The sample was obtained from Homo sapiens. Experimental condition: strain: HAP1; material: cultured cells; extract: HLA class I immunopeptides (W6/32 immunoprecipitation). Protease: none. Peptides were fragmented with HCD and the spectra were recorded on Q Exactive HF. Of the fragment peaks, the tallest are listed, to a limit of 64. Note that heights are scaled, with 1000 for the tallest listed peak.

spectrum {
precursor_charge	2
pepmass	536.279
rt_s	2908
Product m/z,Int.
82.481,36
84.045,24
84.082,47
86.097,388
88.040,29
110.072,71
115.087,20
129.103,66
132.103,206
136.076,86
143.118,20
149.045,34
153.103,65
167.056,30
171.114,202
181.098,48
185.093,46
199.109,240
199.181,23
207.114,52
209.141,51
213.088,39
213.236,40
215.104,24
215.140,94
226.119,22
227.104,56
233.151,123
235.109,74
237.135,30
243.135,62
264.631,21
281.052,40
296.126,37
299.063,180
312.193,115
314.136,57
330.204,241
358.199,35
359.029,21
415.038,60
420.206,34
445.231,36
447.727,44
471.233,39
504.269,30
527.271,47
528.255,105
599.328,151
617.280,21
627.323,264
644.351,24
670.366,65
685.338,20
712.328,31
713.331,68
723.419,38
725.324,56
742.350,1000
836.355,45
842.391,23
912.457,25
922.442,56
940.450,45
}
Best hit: RENAGVDPTL, confident, 99%
PTMs: none
Chemical formula: C44H74N14O17
Monoisotopic mass: 1070.5356 Da
Explained intensity: 70%
Cleavages seen: 6 of 9
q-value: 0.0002
Species: Homo sapiens
Order taken from the database: R1-A4
Assigned peaks:
imm E-H2O	84.045
imm L/I	86.097
imm D	88.040
y1	132.103
internal PT-CO	171.114
internal PT-H2O	181.098
internal DP-CO	185.093
internal PT	199.109
internal DP	213.088
internal VD	215.104
y2-H2O	215.140
y2	233.151
b5^2	264.631
internal DPT-H2O	296.126
y3-H2O	312.193
internal DPT	314.136
y3	330.204
b8^2	420.206
y4	445.231
b4	471.233
precursor-H2O^2	527.271
b5	528.255
a6	599.328
b6	627.323
b7-NH3	725.324
b7	742.350
a9	912.457
b9-H2O	922.442
b9	940.450